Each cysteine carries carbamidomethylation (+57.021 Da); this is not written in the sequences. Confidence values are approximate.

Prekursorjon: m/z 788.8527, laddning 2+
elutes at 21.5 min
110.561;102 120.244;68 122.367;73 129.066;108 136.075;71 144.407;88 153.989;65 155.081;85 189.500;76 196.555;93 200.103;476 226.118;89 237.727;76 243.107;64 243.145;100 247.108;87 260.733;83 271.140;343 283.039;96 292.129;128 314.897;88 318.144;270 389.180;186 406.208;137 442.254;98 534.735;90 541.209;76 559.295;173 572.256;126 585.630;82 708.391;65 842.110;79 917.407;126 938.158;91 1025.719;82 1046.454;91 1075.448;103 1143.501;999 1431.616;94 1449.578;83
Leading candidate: GAAAYPENEDQQQR
Conf.: firm, 99%
Mass error: -0.3 ppm
Backbone bonds with an ion: 7 of 13
Protein match: Talin 2 (TLN2, A0A671Y5I3)
Position in protein: 894-907
Precursor neutral mass: 1575.691 Da
Residues the ladder does not order: G1-A2, N8-D10, Q11-R14
Matched peaks: {"y4": 559.295, "y7": 917.407, "y8": 1046.454, "y9": 1143.501, "y9^2": 572.256, "b2": 129.066, "b3": 200.103, "b4": 271.140, "y12-17": 1431.616, "a4": 243.145, "immonium Y": 136.075}

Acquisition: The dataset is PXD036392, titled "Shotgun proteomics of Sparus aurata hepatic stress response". Sample species: Sparus aurata. Experimental condition: material: liver; trial: net handling; time: 45 days. Proteins were subjected to digestion with trypsin. The experiment used Q Exactive as its mass spectrometer.